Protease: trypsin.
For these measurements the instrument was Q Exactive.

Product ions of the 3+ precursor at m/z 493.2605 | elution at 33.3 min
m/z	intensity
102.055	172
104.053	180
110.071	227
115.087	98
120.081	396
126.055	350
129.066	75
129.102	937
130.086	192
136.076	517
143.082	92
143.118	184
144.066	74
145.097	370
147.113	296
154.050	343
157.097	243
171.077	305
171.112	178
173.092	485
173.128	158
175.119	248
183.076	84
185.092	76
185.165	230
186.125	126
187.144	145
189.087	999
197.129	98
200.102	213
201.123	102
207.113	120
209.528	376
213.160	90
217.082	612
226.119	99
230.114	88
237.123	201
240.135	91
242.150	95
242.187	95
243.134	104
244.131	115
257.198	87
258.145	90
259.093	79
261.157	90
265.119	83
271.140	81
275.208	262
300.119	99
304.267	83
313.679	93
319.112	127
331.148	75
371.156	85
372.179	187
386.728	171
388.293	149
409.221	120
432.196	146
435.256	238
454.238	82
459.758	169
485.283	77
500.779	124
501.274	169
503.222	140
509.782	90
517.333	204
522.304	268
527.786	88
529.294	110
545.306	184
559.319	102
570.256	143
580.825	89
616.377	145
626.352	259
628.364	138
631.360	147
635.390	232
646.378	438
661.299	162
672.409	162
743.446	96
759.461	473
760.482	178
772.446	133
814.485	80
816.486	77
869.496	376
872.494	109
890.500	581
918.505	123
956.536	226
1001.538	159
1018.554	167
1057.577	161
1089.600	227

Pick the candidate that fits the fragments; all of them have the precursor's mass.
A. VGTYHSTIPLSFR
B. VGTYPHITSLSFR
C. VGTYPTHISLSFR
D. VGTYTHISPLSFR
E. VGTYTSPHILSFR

E, namely VGTYTSPHILSFR. Matched b and y ions per candidate: 7 for A, 7 for B, 7 for C, 8 for D and 13 for E.

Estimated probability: 0.90
Explained peaks:
a2 129.102
imm(Y) 136.076
imm(F) 120.081
y7 869.496
y4 522.304
y1 175.119
b2 157.097
y7++ 435.256
y5 635.390
imm(H) 110.071
y8 956.536
y6++ 386.728
y9 1057.577
y6 772.446
y3 409.221
y9++ 529.294
b3-H2O 240.135
b3 258.145
Looks chimeric with: SETAAQMLEEIKK (3+, m/z 493.26): y1 147.113, b2 217.082, y2 275.208, y3 388.293, y4 517.333, y5 646.378, y6 759.461, y7 890.500, y9 1089.600